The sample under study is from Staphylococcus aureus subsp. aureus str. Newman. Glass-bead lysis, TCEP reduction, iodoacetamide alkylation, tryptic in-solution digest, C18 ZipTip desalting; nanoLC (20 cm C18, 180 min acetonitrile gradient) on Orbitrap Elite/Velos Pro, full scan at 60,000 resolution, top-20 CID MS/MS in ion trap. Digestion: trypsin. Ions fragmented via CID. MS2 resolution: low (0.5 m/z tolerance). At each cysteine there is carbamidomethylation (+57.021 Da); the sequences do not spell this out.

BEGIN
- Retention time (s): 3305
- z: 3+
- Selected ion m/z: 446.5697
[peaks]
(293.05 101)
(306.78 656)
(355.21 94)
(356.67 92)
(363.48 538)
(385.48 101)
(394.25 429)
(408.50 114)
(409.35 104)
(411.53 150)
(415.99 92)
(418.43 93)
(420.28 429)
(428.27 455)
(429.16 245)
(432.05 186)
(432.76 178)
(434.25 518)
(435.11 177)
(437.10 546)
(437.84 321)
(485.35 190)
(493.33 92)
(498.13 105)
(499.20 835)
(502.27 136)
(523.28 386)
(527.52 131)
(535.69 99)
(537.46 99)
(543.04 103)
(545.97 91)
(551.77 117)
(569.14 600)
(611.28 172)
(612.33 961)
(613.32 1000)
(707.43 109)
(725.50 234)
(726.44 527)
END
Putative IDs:
* HIYAQIIDDNK[Label:13C(6)15N(2)]: secure
Modified residues: a heavy SILAC label on K11
Formula: C53[13C]6H92N14[15N]2O19
Monoisotopic mass: 1336.6867 Da
Backbone bonds with an ion: 4 of 10
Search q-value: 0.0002
From protein: Large ribosomal subunit protein uL18 (rplR, A6QJ76)
Residues: 39-49
Species: Staphylococcus aureus
Residues whose order the peaks leave open: H1-A4, D8-K11
Peak assignments:
613.32: b_5
612.33: y_5
499.20: y_4
306.78: y_5^2
363.48: y_6^2
726.44: b_6
420.28: b_7^2
725.50: y_6
485.35: b_4